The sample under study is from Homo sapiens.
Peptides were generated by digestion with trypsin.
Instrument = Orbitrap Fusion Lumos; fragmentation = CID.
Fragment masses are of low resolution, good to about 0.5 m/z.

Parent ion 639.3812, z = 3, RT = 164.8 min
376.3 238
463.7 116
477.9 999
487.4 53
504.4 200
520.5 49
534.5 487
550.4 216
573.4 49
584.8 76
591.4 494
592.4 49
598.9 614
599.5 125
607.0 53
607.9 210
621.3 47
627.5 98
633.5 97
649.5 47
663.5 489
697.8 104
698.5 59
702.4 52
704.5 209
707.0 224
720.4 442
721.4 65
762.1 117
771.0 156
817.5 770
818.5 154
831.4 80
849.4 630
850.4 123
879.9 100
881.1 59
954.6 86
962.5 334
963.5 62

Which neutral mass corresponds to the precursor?
From (m/z − 1.00728) × 3 we get 1915.122 Da.

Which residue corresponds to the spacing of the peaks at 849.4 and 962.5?
For a gap of 113.1, the match is leucine or isoleucine (L/I), with residue mass 113.1.

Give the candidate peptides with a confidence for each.
[TMT6plex]-LFTILHLEESQK[TMT6plex]
Estimated probability: 99%
Competing matches: none

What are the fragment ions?
376.3: y_1
477.9: b_6^2
487.4: y_2-NH3
504.4: y_2
534.5: b_7^2
550.4: y_7^2
591.4: y_3 or b_3
598.9: b_8^2
607.0: y_8^2
633.5: p-H2O^3
663.5: y_9^2 or b_9^2
697.8: b_10-H2O^2
702.4: y_4-H2O
704.5: b_4
707.0: b_10^2
720.4: y_4
721.4: y_4+i
762.1: b_11-H2O^2
771.0: b_11^2
817.5: b_5
818.5: b_5+i
831.4: y_5-H2O
849.4: y_5
850.4: y_5+i
954.6: b_6
962.5: y_6
963.5: y_6+i

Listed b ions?
b4, b5, b6, b7, b8, b10 and b11.

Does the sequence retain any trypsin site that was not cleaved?
No.